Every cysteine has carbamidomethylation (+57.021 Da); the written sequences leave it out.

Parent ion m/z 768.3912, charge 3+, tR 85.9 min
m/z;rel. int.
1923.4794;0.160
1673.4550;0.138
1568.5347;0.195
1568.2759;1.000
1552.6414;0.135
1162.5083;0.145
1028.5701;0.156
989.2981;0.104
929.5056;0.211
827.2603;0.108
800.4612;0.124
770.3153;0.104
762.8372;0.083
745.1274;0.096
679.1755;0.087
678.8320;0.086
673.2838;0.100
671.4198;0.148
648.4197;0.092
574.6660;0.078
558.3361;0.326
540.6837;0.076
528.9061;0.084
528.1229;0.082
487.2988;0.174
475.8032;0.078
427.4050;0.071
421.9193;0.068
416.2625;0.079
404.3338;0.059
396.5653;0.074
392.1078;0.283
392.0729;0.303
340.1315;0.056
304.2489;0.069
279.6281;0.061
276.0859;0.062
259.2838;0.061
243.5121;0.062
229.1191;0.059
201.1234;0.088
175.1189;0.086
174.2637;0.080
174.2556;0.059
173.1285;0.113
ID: DGVSEGQFENVLVEELAAIQR
Conf.: very high
Mods: none
Precursor mass error: +3.3 ppm
Share of listed intensity explained: 26%
Bond coverage: 10 of 20
Protein's organism: Schistosoma mansoni
Annotation: {"175.1189": "y1", "416.2625": "y3", "487.2988": "y4", "558.3361": "y5", "671.4198": "y6", "800.4612": "y7", "929.5056": "y8", "1028.5701": "y9", "673.2838": "b7", "1162.5083": "b11"}

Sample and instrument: The sample under study is from Schistosoma mansoni. Conditions of this sample: material: esophageal fragment; time: adult, 45 days after mouse infection. Proteins were cut into peptides with trypsin.